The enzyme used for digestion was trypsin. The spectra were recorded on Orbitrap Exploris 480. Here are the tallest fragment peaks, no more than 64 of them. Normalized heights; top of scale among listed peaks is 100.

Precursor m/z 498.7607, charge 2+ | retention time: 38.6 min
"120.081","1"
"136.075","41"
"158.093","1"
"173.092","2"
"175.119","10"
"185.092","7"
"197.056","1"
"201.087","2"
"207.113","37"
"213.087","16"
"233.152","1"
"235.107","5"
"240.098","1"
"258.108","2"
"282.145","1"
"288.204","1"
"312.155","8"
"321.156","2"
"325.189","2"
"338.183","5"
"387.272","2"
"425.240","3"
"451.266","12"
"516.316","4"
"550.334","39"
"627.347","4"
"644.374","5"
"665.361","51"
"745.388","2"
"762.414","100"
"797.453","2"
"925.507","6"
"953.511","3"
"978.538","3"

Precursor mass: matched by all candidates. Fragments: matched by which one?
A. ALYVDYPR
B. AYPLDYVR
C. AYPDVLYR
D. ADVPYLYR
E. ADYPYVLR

C - AYPDVLYR. b and y ions that find a matching peak: 1 for A, 4 for B, 7 for C, 3 for D and 4 for E.

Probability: 0.99
Peaks accounted for: y6 = 762.414, y5 = 665.361, imm(Y) = 136.075, y4 = 550.334, a2 = 207.113, internal-PD = 213.087, y3 = 451.266, y1 = 175.119, internal-PDV = 312.155, internal-PD-CO = 185.092, b2 = 235.107, y2 = 338.183, internal-PDVL = 425.240, y6-NH3 = 745.388, y2-NH3 = 321.156, y1-NH3 = 158.093